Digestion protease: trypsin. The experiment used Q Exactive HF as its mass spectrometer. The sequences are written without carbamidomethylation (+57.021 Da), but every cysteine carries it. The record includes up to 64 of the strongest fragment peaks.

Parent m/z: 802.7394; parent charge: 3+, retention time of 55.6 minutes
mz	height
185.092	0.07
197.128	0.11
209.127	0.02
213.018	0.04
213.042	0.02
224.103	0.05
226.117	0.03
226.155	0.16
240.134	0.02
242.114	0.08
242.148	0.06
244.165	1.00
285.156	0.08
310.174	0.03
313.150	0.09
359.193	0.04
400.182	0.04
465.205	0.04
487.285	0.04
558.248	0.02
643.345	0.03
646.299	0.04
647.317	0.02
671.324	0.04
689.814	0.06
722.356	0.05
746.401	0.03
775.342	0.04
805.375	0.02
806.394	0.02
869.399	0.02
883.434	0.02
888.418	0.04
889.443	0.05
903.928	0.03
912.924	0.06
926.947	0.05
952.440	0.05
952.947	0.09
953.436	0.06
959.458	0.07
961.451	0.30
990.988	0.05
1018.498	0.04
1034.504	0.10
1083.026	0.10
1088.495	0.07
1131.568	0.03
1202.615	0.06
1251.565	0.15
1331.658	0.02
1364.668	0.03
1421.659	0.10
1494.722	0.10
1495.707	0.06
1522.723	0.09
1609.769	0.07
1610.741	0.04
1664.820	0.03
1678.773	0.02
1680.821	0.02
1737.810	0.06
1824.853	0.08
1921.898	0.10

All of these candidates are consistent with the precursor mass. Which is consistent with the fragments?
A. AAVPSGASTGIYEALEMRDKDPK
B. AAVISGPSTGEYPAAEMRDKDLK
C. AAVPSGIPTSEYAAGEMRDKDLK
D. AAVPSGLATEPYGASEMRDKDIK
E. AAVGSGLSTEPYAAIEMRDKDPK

Choice A (AAVPSGASTGIYEALEMRDKDPK). b and y ions that find a matching peak: 16 for A, 3 for B, 5 for C, 5 for D and 10 for E.

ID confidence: 0.99
Peak identities: internal-PSG-H2O at 224.10; y2-H2O+ at 226.16; internal-PSG at 242.11; b3+ at 242.15; y2+ at 244.17; internal-PSGA at 313.15; y3+ at 359.19; internal-PSGAS at 400.18; y4+ at 487.29; y20+++ at 722.36; y15++ at 883.43; y7+ at 889.44; y16++ at 926.95; y18++ at 990.99; y8+ at 1018.50; y19++ at 1034.50; y20++ at 1083.03; y9+ at 1131.57; y10+ at 1202.62; y11+ at 1331.66; y12+ at 1494.72; y14+ at 1664.82